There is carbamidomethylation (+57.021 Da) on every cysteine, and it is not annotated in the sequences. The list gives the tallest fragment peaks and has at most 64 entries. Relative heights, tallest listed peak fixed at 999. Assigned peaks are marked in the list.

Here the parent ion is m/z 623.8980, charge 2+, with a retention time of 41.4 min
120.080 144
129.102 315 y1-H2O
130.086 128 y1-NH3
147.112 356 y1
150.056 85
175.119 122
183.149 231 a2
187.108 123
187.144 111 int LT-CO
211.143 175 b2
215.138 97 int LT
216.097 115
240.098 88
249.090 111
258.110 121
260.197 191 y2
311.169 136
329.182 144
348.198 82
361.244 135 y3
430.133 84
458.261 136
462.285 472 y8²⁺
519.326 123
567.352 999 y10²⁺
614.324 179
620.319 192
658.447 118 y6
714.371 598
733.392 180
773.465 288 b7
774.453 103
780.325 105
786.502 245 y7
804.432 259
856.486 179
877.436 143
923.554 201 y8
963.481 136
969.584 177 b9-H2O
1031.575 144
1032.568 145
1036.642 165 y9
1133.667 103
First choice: IPLHQIALTIK
Confidence: very strong
Elemental formula: C59H103N15O14; Theoretical neutral mass: 1245.7809 Da; Precursor error: +0.4 ppm; Intensity explained: 52%; Bonds covered: 9 of 10; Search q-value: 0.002; Source protein: ATP-dependent RNA helicase A (rha-1, Q22307); Organism: Caenorhabditis elegans; Neutral mass: 1245.781 Da; Order taken from the database: I6-A7

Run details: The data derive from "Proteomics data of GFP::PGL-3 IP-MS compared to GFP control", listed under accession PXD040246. The sample was sourced from Caenorhabditis elegans. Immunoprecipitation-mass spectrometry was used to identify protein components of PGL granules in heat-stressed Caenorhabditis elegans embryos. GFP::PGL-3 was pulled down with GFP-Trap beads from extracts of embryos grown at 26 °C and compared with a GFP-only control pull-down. Conditions of this sample: material: embryos; treatment: heat stress (26 °C); extract: GFP-Trap immunoprecipitation. The protein sample was treated with trypsin for digestion. The mass spectrometer used was Orbitrap Exploris 480, with HCD as the fragmentation method.